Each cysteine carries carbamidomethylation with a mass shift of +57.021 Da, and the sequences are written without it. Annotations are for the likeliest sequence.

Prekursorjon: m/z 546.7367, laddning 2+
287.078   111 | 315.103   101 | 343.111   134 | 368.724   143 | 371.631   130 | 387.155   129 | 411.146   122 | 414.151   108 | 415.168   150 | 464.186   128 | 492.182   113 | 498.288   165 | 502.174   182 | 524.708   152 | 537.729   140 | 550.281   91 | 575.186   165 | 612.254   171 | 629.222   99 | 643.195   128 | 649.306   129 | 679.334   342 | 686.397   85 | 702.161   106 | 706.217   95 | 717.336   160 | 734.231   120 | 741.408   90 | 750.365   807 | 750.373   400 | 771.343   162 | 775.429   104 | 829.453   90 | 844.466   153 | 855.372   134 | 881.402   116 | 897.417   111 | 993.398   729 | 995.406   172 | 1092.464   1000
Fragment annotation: 750.365: y6, 993.398: y7, 679.334: y5, 537.729: precursor-H2O++, 343.111: b2, 414.151: b3
Match: VY(+79.97)AMCQIK
Posterior probability: 0.90
Calculated mass: 1091.4545 Da
Backbone bonds with an ion: 3 of 7
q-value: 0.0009
Protein match: Protein transport protein Sec24B (SEC24B, O95487)
Location: 1099-1106
Observed mass: 1091.459 Da

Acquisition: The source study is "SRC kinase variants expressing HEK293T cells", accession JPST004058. The sample comes from Homo sapiens. The protease here was trypsin.